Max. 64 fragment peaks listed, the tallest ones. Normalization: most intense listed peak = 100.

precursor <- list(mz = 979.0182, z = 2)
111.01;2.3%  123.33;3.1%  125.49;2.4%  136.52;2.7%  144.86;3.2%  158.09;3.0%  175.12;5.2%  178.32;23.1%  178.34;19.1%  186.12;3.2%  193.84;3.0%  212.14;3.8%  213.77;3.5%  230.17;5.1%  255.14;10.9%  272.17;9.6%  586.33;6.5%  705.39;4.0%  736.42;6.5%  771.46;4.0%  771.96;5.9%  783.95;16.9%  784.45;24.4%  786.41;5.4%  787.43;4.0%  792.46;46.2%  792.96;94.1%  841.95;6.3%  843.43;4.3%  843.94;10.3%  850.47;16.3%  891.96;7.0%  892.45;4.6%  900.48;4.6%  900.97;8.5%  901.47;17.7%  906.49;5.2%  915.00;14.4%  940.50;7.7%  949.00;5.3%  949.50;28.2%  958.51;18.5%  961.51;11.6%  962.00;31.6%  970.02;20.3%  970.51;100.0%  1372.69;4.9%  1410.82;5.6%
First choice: EEDIGK[TMT6plex]NRAEVSQPR
Chance of being right: 0.80
Precursor neutral mass: 1956.022 Da
Assignments: parent-NH3 2+ 970.51, y12 2+ 792.46, y12-NH3 2+ isotope 784.45, parent-H2O 2+ 970.02, b6 901.47, y12-NH3 2+ 783.95, y2-NH3 255.14, y2 272.17, b14 2+ 891.96, y5 586.33, y7 786.41, y1 175.12, intact tag 230.17, b13 2+ 843.43, y1-NH3 158.09

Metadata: The biological source of the sample is Homo sapiens. Conditions of this sample: material: cultured cells. Cleavage enzyme: trypsin. Run on Orbitrap Fusion Lumos, fragmented with HCD.